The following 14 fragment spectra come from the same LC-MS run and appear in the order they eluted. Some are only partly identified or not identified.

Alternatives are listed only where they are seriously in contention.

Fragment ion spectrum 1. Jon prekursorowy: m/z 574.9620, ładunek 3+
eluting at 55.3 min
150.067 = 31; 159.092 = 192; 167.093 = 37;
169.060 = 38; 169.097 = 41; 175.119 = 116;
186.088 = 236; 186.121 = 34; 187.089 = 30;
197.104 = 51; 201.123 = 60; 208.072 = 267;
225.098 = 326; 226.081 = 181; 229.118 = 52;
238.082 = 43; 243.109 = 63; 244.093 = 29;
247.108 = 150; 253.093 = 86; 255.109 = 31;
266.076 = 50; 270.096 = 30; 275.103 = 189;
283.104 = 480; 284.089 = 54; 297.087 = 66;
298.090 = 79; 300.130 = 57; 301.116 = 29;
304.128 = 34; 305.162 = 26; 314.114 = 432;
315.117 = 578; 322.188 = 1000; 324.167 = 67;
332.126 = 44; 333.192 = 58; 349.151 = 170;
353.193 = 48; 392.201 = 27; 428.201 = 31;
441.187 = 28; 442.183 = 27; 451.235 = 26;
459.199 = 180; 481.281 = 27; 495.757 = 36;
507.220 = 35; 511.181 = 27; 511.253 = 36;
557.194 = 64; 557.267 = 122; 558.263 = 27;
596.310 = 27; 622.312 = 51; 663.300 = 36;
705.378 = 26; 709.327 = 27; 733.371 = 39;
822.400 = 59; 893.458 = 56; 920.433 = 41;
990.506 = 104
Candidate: SHVSK[Carbamidomethyl]HPALNDFWK
Confidence in the match: 60%
Other possibilities: SHVSKH[Carbamidomethyl]PALNDFWK (15%)
Peak labels for the leading candidate: 159.09 -> imm(W), 197.10 -> a2, 225.10 -> b2, 324.17 -> b3, 333.19 -> y2, 451.24 -> b8++, 495.76 -> y8++, 596.31 -> b5, 622.31 -> b11++, 705.38 -> a6, 709.33 -> y5, 733.37 -> b6, 822.40 -> y6, 893.46 -> y7, 990.51 -> y8

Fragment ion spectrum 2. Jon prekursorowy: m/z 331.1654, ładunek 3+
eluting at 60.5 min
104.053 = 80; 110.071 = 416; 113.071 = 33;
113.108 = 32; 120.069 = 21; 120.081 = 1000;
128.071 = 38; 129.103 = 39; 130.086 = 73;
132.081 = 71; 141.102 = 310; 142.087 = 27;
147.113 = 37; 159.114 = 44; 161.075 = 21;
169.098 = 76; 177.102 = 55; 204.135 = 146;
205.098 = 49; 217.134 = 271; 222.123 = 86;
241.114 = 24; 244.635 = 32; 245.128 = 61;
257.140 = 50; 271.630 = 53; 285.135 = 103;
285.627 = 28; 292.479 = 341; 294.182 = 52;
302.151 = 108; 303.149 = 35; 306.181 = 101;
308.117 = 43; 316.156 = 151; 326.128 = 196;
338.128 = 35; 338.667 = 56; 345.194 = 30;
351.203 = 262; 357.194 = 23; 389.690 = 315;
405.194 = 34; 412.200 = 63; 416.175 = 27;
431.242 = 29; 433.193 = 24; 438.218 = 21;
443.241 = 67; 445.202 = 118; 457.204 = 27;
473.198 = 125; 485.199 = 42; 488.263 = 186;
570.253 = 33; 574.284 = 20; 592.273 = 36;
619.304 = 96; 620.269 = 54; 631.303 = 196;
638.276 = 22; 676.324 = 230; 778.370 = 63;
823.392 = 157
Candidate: APFGMH[Carbamidomethyl]FK
Confidence in the match: 70%
Other possibilities: none found
Peak labels: 104.05 -> imm(M), 110.07 -> imm(H), 120.08 -> imm(F), 129.10 -> y1-H2O, 130.09 -> y1-NH3, 141.10 -> a2, 147.11 -> y1, 169.10 -> b2, 177.10 -> int. FG-CO, 205.10 -> int. FG, 217.13 -> int. PF-CO, 244.64 -> y3++, 245.13 -> int. PF, 294.18 -> y2, 302.15 -> int. PFG, 326.13 -> int. MH[Carbamidomethyl], 338.67 -> y5++, 412.20 -> y6++, 433.19 -> int. PFGM, 473.20 -> int. MH[Carbamidomethyl]F, 488.26 -> y3, 619.30 -> y4, 676.32 -> y5, 823.39 -> y6

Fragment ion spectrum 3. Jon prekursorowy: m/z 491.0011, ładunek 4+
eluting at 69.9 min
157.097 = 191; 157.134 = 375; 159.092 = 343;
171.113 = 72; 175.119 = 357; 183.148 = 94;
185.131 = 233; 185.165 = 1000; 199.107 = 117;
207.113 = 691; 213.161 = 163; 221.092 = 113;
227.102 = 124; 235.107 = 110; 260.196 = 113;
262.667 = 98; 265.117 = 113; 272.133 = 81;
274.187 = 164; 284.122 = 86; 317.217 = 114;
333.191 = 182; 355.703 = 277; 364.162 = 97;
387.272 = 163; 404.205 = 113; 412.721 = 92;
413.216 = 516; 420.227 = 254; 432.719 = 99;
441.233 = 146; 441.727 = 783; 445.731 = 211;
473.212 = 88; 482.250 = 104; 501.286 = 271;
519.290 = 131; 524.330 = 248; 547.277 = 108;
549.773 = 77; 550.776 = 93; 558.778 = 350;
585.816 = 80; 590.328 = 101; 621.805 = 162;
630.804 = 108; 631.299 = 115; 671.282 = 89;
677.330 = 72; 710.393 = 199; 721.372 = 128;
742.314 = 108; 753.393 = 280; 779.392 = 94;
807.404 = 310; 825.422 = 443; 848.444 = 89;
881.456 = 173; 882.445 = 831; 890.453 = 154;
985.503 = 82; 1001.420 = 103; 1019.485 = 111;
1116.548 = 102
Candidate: IAYGDGVDK[Carbamidomethyl]HTDLVSWK
Confidence in the match: 65%
Other possibilities: IAYGDGVDKH[Carbamidomethyl]TDLVSWK (5%)
Peak labels for the leading candidate: 157.13 -> a2, 159.09 -> imm(W), 185.13 -> b2, 333.19 -> y2, 404.21 -> y14++++, 420.23 -> y3, 501.29 -> y4-H2O, 519.29 -> y4, 585.82 -> y9++, 721.37 -> y12++, 807.40 -> y14++, 848.44 -> y7, 985.50 -> y8

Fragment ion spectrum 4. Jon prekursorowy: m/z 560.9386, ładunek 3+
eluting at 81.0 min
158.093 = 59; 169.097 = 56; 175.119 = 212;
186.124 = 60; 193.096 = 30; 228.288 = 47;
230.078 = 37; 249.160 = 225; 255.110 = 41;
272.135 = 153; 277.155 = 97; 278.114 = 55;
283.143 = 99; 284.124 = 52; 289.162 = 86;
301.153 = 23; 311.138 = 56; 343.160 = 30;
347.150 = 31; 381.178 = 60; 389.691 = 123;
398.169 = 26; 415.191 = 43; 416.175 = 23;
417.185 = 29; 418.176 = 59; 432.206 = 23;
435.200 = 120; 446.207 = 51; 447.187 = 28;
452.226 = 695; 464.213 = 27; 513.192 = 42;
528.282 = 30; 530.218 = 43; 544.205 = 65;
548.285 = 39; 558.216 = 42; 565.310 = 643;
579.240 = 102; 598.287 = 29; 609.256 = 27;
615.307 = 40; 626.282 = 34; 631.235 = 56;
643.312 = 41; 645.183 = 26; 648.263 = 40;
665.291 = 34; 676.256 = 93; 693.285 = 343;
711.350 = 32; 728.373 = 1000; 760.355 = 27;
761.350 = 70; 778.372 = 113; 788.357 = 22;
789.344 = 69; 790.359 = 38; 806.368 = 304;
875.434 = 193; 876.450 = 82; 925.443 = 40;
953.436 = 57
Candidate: [Carbamidomethyl]-YDKDNLFYIYNR
Confidence in the match: 40%
Other possibilities: YDK[Carbamidomethyl]DNLFYIYNR (30%)
Peak labels for the leading candidate: 158.09 -> y1-NH3, 175.12 -> y1, 193.10 -> a1, 230.08 -> int. DN, 249.16 -> int. YI-CO, 272.14 -> y2-NH3, 277.16 -> int. YI, 278.11 -> int. YN, 283.14 -> int. FY-CO, 289.16 -> y2, 311.14 -> int. FY, 343.16 -> int. DNL, 347.15 -> b5++, 435.20 -> y3-NH3, 446.21 -> b3-H2O, 447.19 -> b3-NH3, 452.23 -> y3, 464.21 -> b3, 548.29 -> y4-NH3, 565.31 -> y4, 579.24 -> b4, 665.29 -> a5, 676.26 -> b5-NH3, 693.29 -> b5, 711.35 -> y5-NH3, 728.37 -> y5, 778.37 -> a6, 788.36 -> b6-H2O, 789.34 -> b6-NH3, 806.37 -> b6, 875.43 -> y6, 925.44 -> a7, 953.44 -> b7

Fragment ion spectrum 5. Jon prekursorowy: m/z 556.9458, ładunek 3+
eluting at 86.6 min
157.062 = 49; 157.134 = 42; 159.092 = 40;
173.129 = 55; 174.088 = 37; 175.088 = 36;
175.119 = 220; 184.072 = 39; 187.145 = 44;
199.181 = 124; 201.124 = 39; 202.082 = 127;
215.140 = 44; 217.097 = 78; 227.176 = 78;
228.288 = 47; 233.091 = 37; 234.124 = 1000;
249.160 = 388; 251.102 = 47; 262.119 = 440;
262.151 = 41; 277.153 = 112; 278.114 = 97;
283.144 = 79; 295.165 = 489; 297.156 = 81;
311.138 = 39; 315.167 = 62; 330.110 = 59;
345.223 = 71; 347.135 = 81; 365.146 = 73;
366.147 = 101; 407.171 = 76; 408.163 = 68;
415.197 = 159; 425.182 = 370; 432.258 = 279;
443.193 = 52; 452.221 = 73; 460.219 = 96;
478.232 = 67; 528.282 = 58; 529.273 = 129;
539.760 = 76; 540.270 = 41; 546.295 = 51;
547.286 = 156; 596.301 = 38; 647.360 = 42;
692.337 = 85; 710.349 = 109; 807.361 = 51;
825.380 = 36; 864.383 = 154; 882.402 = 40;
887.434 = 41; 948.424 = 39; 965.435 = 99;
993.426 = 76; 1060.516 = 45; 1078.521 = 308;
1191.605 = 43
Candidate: unassigned

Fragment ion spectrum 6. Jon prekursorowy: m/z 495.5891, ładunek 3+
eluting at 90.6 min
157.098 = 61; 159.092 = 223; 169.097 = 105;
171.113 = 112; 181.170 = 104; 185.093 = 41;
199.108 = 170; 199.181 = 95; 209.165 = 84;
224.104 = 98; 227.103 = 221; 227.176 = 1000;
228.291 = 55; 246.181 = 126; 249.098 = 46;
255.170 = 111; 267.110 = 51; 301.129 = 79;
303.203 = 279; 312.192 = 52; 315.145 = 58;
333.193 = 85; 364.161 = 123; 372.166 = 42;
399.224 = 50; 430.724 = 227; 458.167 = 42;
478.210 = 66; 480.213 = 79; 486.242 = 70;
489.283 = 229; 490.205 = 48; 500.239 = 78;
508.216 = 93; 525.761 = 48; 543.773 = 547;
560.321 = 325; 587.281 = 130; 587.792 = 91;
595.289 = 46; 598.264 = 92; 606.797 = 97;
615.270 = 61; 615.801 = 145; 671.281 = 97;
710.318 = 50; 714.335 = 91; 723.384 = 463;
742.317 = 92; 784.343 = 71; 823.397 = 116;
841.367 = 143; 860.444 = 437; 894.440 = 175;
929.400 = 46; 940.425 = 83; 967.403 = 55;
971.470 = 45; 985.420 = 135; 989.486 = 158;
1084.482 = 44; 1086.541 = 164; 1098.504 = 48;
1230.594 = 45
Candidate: [Acetyl]-VIGSPEHYAWGVK
Confidence in the match: 85%
Other possibilities: none found
Explained intensity: 71%
Peak labels: 157.10 -> int. GV, 159.09 -> imm(W), 171.11 -> int. IG, 185.09 -> int. SP, 199.11 -> int. PE-CO, 227.10 -> int. PE, 227.18 -> a2, 246.18 -> y2, 249.10 -> int. EH-H2O, 255.17 -> b2, 267.11 -> int. EH, 301.13 -> int. HY, 303.20 -> y3, 312.19 -> b3, 315.15 -> int. AWG, 364.16 -> int. PEH, 372.17 -> int. HYA, 399.22 -> b4, 430.72 -> y7++, 478.21 -> int. YAWG, 486.24 -> y8-H2O++, 489.28 -> y4, 543.77 -> y9++, 560.32 -> y5, 598.26 -> int. PEHYA, 606.80 -> y11-H2O++, 615.80 -> y11++, 723.38 -> y6, 784.34 -> int. PEHYAW, 860.44 -> y7, 971.47 -> y8-H2O, 989.49 -> y8, 1086.54 -> y9, 1230.59 -> y11

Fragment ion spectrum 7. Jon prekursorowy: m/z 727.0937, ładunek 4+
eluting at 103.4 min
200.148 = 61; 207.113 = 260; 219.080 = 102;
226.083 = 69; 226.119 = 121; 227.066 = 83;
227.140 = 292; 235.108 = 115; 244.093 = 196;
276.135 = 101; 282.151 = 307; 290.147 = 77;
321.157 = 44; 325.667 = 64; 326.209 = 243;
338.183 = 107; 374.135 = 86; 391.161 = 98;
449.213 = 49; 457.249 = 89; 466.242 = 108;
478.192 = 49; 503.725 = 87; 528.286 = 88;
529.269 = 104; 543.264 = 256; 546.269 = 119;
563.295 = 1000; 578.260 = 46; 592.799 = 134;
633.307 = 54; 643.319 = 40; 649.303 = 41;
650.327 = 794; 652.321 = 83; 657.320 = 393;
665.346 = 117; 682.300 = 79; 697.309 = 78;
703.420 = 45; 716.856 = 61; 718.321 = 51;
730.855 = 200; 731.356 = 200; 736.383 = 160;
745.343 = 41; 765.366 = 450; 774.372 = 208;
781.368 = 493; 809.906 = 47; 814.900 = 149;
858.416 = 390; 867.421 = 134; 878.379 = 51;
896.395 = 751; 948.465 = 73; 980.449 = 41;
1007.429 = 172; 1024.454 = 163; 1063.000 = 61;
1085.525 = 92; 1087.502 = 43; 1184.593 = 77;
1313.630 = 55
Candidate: [Carbamyl]-AIVMAHAPDHVEFSVSFQDMSPQYR
Confidence in the match: 35%
Other possibilities: none found
Peak labels: 207.11 -> int. FS-CO, 219.08 -> int. MS, 226.12 -> int. PQ, 235.11 -> int. FS, 244.09 -> int. QD, 276.14 -> int. FQ, 282.15 -> y4++, 321.16 -> y2-NH3, 325.67 -> y5++, 338.18 -> y2, 391.16 -> int. FQD, 449.21 -> y3-NH3, 466.24 -> y3, 478.19 -> int. SFQD, 503.73 -> y8-H2O++, 546.27 -> y4-NH3, 563.30 -> y4, 578.26 -> int. PDHVE, 633.31 -> y5-NH3, 650.33 -> y5, 731.36 -> b13++, 781.37 -> y6, 878.38 -> y7-H2O, 896.40 -> y7, 1007.43 -> y8-NH3, 1024.45 -> y8, 1063.00 -> b19++

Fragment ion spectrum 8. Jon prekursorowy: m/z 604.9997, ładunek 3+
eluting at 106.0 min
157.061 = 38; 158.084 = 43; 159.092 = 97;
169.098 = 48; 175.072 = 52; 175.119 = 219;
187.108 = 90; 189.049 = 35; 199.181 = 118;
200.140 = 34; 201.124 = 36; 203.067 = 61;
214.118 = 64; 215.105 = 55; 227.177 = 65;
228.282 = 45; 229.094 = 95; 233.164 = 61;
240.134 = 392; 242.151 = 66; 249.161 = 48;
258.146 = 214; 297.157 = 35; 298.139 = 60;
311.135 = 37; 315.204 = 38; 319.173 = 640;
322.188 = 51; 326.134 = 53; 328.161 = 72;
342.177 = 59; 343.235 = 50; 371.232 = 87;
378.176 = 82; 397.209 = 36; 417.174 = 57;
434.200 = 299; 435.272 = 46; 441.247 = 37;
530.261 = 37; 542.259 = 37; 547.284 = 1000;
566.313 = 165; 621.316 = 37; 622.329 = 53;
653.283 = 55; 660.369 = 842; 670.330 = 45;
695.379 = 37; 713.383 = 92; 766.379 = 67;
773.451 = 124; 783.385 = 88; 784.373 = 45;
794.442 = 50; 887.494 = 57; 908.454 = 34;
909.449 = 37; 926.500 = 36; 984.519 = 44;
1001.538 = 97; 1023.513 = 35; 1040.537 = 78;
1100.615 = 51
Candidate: GSIIQN[Deamidated]VVNNLIIDGSR
Confidence in the match: 85%
Other possibilities: GSIIQ[Deamidated]NVVNNLIIDGSR (15%)
Explained intensity: 76%
Peak labels for the leading candidate: 175.12 -> y1, 187.11 -> int. N[Deamidated]V-CO, 199.18 -> int. II-CO, 201.12 -> int. SI, 214.12 -> int. VN, 215.11 -> int. N[Deamidated]V, 227.18 -> int. II, 229.09 -> int. NN, 240.13 -> b3-H2O, 242.15 -> int. IQ, 258.15 -> b3, 319.17 -> y3, 328.16 -> int. VNN, 342.18 -> int. NNL, 343.24 -> a4, 371.23 -> b4, 417.17 -> y4-NH3, 434.20 -> y4, 441.25 -> int. VNNL, 530.26 -> y5-NH3, 547.28 -> y5, 660.37 -> y6, 695.38 -> b7-H2O, 713.38 -> b7, 773.45 -> y7, 794.44 -> b8-H2O, 887.49 -> y8, 926.50 -> b9, 984.52 -> y9-NH3, 1001.54 -> y9, 1023.51 -> b10-NH3, 1040.54 -> b10, 1100.62 -> y10

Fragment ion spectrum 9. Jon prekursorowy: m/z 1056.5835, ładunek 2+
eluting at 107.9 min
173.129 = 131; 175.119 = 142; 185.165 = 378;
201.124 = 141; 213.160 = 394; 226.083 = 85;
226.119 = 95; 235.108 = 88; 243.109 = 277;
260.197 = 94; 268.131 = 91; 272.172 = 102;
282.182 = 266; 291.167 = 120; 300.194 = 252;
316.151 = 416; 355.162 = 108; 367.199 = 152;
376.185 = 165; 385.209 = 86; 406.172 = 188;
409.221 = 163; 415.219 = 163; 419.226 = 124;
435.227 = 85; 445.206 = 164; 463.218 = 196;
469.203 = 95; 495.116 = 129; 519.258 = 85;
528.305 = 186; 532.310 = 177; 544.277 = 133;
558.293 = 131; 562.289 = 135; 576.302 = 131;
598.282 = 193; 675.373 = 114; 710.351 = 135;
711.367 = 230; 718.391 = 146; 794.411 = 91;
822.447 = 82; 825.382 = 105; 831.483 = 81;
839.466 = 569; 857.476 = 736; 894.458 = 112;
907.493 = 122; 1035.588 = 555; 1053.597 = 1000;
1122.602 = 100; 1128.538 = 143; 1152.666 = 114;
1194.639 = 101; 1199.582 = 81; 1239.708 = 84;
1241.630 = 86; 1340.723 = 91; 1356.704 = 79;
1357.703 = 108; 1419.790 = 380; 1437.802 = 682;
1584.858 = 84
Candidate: IVSLDFPTSVPVP[Oxidation]QENLIK
Confidence in the match: 70%
Other possibilities: none found
Peak labels: 173.13 -> int. SL-CO, 185.17 -> a2, 201.12 -> int. SL, 213.16 -> b2, 260.20 -> y2, 282.18 -> b3-H2O, 300.19 -> b3, 316.15 -> int. SLD, 376.19 -> int. LDF, 385.21 -> int. PTSV, 415.22 -> int. VSLD, 463.22 -> int. SLDF, 528.31 -> b5, 598.28 -> int. P[Oxidation]QENL, 675.37 -> b6, 711.37 -> int. P[Oxidation]QENLI, 839.47 -> y7-H2O, 857.48 -> y7, 1035.59 -> y9-H2O, 1053.60 -> y9, 1152.67 -> y10, 1239.71 -> y11, 1419.79 -> y13-H2O, 1437.80 -> y13, 1584.86 -> y14

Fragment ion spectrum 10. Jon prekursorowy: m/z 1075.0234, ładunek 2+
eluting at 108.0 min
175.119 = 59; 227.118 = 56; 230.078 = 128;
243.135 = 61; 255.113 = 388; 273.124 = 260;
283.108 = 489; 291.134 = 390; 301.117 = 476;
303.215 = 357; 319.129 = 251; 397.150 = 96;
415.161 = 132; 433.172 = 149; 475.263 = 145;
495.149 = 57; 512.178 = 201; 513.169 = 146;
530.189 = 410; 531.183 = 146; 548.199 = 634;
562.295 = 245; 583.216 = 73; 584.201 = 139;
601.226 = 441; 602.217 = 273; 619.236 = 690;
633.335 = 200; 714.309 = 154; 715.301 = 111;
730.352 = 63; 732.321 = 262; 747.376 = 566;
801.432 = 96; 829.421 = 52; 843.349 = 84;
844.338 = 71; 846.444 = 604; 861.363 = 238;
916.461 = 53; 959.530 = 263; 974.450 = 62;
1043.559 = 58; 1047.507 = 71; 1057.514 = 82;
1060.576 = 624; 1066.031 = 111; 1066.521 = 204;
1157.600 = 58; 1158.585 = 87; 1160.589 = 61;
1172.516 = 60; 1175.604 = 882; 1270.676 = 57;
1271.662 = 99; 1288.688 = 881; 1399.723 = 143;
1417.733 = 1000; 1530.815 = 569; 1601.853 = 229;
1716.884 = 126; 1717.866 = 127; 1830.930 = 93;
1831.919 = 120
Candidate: [Acetyl]-EFNDALELDTIVNASGDRK
Confidence in the match: 40%
Other possibilities: none found
Peak labels: 230.08 -> int. ND, 243.14 -> int. LE, 291.13 -> a2, 301.12 -> b2-H2O, 303.22 -> y2, 319.13 -> b2, 415.16 -> b3-H2O, 433.17 -> b3, 475.26 -> y4, 530.19 -> b4-H2O, 548.20 -> b4, 562.30 -> y5, 601.23 -> b5-H2O, 602.22 -> b5-NH3, 619.24 -> b5, 633.34 -> y6, 714.31 -> b6-H2O, 715.30 -> b6-NH3, 730.35 -> y7-NH3, 732.32 -> b6, 747.38 -> y7, 801.43 -> y15++, 829.42 -> y8-NH3, 843.35 -> b7-H2O, 844.34 -> b7-NH3, 846.44 -> y8, 861.36 -> b7, 959.53 -> y9, 974.45 -> b8, 1043.56 -> y10-NH3, 1060.58 -> y10, 1066.03 -> prec-H2O++, 1066.52 -> prec-NH3++, 1157.60 -> y11-H2O, 1158.59 -> y11-NH3, 1172.52 -> b10-H2O, 1175.60 -> y11, 1270.68 -> y12-H2O, 1271.66 -> y12-NH3, 1288.69 -> y12, 1399.72 -> y13-H2O, 1417.73 -> y13, 1530.82 -> y14, 1601.85 -> y15, 1716.88 -> y16, 1830.93 -> y17, 1831.92 -> y17 iso1

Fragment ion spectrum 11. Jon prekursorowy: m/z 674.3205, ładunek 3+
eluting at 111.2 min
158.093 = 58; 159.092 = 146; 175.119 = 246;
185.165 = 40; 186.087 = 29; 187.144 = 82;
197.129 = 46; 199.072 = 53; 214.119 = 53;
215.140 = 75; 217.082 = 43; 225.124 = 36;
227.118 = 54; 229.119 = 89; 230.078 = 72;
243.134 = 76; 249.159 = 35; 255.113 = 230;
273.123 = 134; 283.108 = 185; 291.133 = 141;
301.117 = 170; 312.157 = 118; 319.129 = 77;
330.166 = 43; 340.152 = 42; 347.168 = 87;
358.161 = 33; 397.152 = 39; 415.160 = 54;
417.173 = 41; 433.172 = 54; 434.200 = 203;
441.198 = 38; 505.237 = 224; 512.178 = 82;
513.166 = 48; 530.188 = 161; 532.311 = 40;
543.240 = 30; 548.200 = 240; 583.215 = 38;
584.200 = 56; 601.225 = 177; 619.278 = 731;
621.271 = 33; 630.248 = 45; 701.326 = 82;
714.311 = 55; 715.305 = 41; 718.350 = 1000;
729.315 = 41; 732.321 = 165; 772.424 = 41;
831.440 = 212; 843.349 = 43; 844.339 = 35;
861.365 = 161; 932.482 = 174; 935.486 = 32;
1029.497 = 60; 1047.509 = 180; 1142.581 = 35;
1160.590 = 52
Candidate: [Acetyl]-EFNDALELDTIVNASGDR
Confidence in the match: 70%
Other possibilities: none found
Peak labels: 158.09 -> y1-NH3, 175.12 -> y1, 186.09 -> int. NA, 187.14 -> int. TI-CO, 197.13 -> int. TI-H2O, 199.07 -> int. DT-H2O, 214.12 -> int. VN, 215.14 -> int. TI, 217.08 -> int. DT, 225.12 -> int. LE-H2O, 229.12 -> int. LD, 230.08 -> int. ND, 243.13 -> int. LE, 273.12 -> y2-NH3, 291.13 -> a2, 301.12 -> b2-H2O, 312.16 -> int. LDT-H2O, 319.13 -> b2, 330.17 -> int. LDT, 340.15 -> int. ELD-H2O, 347.17 -> y3, 358.16 -> int. ELD, 415.16 -> b3-H2O, 417.17 -> y4-NH3, 433.17 -> b3, 434.20 -> y4, 505.24 -> y5, 530.19 -> b4-H2O, 548.20 -> b4, 601.23 -> b5-H2O, 619.28 -> y6, 701.33 -> y7-NH3, 714.31 -> b6-H2O, 718.35 -> y7, 732.32 -> b6, 831.44 -> y8, 843.35 -> b7-H2O, 844.34 -> b7-NH3, 861.37 -> b7, 932.48 -> y9, 1029.50 -> y10-H2O, 1047.51 -> y10, 1142.58 -> y11-H2O, 1160.59 -> y11

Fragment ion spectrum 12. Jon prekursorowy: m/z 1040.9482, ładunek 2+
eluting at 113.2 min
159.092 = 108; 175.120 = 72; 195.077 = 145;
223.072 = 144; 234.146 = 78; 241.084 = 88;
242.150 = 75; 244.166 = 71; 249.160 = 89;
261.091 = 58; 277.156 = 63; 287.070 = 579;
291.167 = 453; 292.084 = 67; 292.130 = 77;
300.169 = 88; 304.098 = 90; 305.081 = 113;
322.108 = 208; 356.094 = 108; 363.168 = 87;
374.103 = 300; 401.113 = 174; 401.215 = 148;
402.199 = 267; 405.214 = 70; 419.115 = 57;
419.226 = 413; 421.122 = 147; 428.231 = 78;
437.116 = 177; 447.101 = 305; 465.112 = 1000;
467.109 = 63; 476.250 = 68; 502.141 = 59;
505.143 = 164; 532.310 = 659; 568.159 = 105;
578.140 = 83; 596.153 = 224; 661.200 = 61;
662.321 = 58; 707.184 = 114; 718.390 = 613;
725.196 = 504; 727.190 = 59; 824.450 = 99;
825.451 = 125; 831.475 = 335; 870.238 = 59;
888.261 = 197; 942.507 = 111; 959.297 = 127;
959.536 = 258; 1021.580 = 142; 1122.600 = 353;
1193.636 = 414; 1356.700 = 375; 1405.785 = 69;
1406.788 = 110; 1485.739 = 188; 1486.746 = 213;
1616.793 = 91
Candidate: [Carbamyl]-M[Oxidation]NC[Carbamidomethyl]MEYAYQLWLQGSK
Confidence in the match: 60%
Other possibilities: [Carbamyl]-MNC[Carbamidomethyl]M[Oxidation]EYAYQLWLQGSK (25%)
Peak labels for the leading candidate: 159.09 -> imm(W), 234.15 -> y2, 242.15 -> int. QL, 261.09 -> int. ME, 291.17 -> y3, 292.13 -> int. YQ, 300.17 -> int. LW, 363.17 -> int. AYQ, 401.22 -> y4-H2O, 402.20 -> y4-NH3, 405.21 -> int. YQL, 419.23 -> y4, 421.12 -> int. C[Carbamidomethyl]ME, 428.23 -> int. QLW, 476.25 -> int. AYQL, 532.31 -> y5, 718.39 -> y6, 831.48 -> y7, 888.26 -> b6, 942.51 -> y8-NH3, 959.30 -> b7, 959.54 -> y8, 1122.60 -> y9, 1193.64 -> y10, 1356.70 -> y11, 1485.74 -> y12, 1486.75 -> y12 iso1, 1616.79 -> y13

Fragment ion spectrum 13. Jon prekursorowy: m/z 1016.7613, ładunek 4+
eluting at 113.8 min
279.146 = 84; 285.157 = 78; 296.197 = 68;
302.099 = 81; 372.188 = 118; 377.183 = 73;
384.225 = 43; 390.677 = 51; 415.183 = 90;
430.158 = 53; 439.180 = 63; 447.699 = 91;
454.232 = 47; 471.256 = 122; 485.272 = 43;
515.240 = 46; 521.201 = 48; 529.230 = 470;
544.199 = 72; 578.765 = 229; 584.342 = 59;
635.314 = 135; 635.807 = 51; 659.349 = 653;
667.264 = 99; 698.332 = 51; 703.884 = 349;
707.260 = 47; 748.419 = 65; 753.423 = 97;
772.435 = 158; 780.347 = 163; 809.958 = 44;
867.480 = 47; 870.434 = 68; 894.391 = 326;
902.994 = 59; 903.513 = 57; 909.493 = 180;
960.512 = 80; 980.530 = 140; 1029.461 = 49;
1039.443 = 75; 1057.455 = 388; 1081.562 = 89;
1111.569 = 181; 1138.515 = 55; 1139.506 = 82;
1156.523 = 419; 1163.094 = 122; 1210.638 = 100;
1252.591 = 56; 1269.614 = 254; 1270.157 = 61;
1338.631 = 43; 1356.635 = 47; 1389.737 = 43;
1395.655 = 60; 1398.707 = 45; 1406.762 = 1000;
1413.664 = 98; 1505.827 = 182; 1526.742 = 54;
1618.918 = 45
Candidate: not identified

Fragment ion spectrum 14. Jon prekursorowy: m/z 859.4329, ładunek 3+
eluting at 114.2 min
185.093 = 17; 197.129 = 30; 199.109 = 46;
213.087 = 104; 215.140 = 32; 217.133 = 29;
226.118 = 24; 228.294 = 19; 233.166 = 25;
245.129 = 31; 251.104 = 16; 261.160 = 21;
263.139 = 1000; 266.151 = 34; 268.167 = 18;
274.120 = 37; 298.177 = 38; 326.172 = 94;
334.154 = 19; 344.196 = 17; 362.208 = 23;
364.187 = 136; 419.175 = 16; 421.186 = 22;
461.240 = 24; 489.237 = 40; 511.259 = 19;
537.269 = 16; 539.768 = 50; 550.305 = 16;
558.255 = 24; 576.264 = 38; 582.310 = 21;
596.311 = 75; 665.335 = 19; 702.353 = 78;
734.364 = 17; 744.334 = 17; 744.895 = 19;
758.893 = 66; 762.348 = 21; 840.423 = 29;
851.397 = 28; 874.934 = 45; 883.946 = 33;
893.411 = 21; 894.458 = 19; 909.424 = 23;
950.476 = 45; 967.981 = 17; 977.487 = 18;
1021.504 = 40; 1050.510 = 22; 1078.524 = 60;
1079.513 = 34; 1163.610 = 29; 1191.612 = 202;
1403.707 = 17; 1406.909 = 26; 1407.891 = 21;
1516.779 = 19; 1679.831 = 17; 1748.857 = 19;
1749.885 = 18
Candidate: K[Carbamidomethyl]AVGHDGEVAGLPDIYSWFITPF
Confidence in the match: 40%
Other possibilities: KAVGH[Carbamidomethyl]DGEVAGLPDIYSWFITPF (25%); [Carbamidomethyl]-KAVGHDGEVAGLPDIYSWFITPF (5%)
Peak labels for the leading candidate: 185.09 -> int. PD-CO, 197.13 -> int. IT-H2O, 199.11 -> int. TP, 213.09 -> int. PD, 215.14 -> int. IT, 233.17 -> int. FI-CO, 245.13 -> y2-H2O, 251.10 -> int. YS, 261.16 -> int. FI, 263.14 -> y2, 268.17 -> int. GLP, 274.12 -> int. SW, 326.17 -> int. LPD, 334.15 -> int. WF, 344.20 -> int. FIT-H2O, 362.21 -> int. FIT, 364.19 -> y3, 421.19 -> int. SWF, 489.24 -> int. PDIY, 511.26 -> b10++, 539.77 -> b11++, 550.31 -> b5, 576.26 -> int. PDIYS, 596.31 -> b12++, 665.34 -> b6, 702.35 -> b14++, 758.89 -> b15++, 762.35 -> int. PDIYSW, 840.42 -> b16++, 851.40 -> b8, 874.93 -> b17-H2O++, 883.95 -> b17++, 950.48 -> b9, 967.98 -> b18-H2O++, 1021.50 -> b10, 1050.51 -> b19++, 1078.52 -> b11, 1191.61 -> b12, 1403.71 -> b14, 1516.78 -> b15, 1679.83 -> b16, 1748.86 -> b17-H2O

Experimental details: organism=Bombyx mori. Experimental condition: material: whole animal; time: egg, freshly laid (white); stage: egg. The peptides result from digestion with trypsin. How were the spectra acquired? On Orbitrap Exploris 480, using HCD.